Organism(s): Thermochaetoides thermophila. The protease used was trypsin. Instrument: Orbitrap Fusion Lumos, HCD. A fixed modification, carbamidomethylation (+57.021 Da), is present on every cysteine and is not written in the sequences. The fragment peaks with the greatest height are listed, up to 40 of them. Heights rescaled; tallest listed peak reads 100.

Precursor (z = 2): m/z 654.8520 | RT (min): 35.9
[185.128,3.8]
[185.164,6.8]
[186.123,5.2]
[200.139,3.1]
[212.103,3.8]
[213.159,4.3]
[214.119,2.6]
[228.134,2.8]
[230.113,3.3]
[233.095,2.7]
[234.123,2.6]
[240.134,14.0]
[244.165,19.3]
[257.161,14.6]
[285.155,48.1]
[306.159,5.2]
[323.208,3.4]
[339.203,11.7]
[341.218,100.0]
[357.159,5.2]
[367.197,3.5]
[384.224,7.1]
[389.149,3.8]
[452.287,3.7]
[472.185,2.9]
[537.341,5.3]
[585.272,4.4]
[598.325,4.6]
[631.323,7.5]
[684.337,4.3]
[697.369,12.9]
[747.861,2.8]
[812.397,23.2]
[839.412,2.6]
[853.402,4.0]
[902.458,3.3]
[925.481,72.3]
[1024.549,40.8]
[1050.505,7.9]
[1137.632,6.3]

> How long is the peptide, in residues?
The peptide is 12 residues long.

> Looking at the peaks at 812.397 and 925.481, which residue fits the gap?
The separation is 113.084, consistent with leucine or isoleucine (L/I) at residue mass 113.084.

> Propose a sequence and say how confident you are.
GNLVLDCPVPPK
Assignment confidence: 99%

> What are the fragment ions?
internal LV-28 (185.164), internal NL-28 (200.139), internal LV (213.159), internal NL (228.134), y2 (244.165), a3 (257.161), b3 (285.155), y3-18 (323.208), y3 (341.218), internal CPV (357.159), b4-17 (367.197), b4 (384.224), internal LDC (389.149), internal DCPV (472.185), y5 (537.341), y6 (697.369), y7 (812.397), y8 (925.481), y9 (1024.549), y10 (1137.632)

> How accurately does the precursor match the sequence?
The m/z calculates to 654.8527, so the error is -1.0 ppm.

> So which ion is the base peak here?
m/z 341.218 is due to y3, that is, the last 3 residues (PPK), charge 1+.

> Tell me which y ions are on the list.
y2, y3, y5, y6, y7, y8, y9 and y10.

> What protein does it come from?
Chitin synthase (CTHT_0062640, G0SE66, Chaetomium thermophilum), residues 157 to 168.